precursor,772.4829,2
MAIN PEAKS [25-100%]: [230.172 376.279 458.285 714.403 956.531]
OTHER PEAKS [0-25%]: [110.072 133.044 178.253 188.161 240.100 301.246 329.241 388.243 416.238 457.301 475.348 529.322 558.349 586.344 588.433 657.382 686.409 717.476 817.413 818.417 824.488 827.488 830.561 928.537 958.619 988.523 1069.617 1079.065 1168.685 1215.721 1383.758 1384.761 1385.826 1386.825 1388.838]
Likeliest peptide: [TMT6plex]-VEQQLEIVK[TMT6plex]
Certainty: near certain, 99%
Could also be: -
Mods: a TMT 6/10/11-plex tag on the N-terminus and a TMT 6/10/11-plex tag on K9
Elemental formula: C64[13C]8H124N14[15N]2O20
Calculated monoisotopic mass: 1542.9387 Da
Mass error: +8.1 ppm
Explained intensity: 68%
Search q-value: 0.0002
From protein: Chromosome segregation ATPase-like protein (Dhaf_2035, B8FRF7)
Position in protein: 473-481
Measured neutral mass: 1542.951 Da
Order taken from the database: none
Explained peaks: whole tag = 230.172; a1 = 301.246; b1 = 329.241; y1 = 376.279; b2 = 458.285; y2 = 475.348; a3 = 558.349; b3 = 586.344; y3 = 588.433; a4 = 686.409; b4 = 714.403; y4 = 717.476; b5 = 827.488; y5 = 830.561; a6 = 928.537; b6 = 956.531; y6 = 958.619; b7 = 1069.617; b8 = 1168.685; y8 = 1215.721
Another precursor seems to contribute: [TMT6plex]-GELQC[Carbamidomethyl]IGATTLDEYRK[TMT6plex] (3+, m/z 771.42): b2 = 416.238; b3 = 529.322; b4 = 657.382; b5 = 817.413; y4 = 824.488

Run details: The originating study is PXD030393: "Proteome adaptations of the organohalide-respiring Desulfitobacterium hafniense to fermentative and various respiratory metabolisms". The sample was taken from Desulfitobacterium hafniense DCB-2. Conditions of this sample: strain: DCB-2; material: cells; extract: OFF-Gel peptide fraction; fraction: 02. The enzyme used for digestion was trypsin. Mass spectrometer: Orbitrap Fusion Lumos. Fragmentation method: HCD.